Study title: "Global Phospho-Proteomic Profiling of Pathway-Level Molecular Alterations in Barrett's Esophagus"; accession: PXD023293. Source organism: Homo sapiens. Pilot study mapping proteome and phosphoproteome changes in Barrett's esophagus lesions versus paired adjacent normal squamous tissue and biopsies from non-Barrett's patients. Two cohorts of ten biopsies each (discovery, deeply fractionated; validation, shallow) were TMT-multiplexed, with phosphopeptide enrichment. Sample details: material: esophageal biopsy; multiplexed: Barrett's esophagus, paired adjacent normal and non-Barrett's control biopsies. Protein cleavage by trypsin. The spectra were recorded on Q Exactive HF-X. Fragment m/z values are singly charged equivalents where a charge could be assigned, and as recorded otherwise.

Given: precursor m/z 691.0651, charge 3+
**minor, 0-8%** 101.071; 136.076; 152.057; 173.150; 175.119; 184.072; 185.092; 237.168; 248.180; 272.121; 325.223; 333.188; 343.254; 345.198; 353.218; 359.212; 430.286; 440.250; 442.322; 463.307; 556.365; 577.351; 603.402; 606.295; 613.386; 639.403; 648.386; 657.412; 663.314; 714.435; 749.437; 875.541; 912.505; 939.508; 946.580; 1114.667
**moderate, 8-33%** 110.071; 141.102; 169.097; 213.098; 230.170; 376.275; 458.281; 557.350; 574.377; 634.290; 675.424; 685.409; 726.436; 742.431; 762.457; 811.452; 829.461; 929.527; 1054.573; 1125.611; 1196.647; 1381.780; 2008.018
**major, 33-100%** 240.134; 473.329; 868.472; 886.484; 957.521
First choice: (+229.16)-EVVQGSGAPAALSTTPK(+229.16) [confident, 99%]
Chemical formula: C85[13C]8H157N21[15N]2O29
Share of listed intensity explained: 80%
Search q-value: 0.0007
Species: Homo sapiens
Precursor neutral mass: 2070.173 Da
Annotation: 473.33 is y2, 957.52 is b8, 868.47 is b7-H2O, 240.13 is int APA, 886.48 is b7, 230.17 is tag ion, 169.10 is int AP, 685.41 is b4, 762.46 is y5, 557.35 is b3, 376.28 is y1, 742.43 is b5, 574.38 is y3, 675.42 is y4, 458.28 is b2, 929.53 is a8, 1054.57 is b9, 811.45 is b6-H2O, 141.10 is int AP-CO, 1196.65 is b11, 829.46 is b6, 1125.61 is b10, 875.54 is y6, 353.22 is int PAAL, 359.21 is b1, 939.51 is b8-H2O, 237.17 is y2^2, 101.07 is Q immonium, 657.41 is y4-H2O, 714.44 is a5, 430.29 is a2, 1114.67 is y9, 946.58 is y7, 440.25 is int PAALS, 556.37 is y3-H2O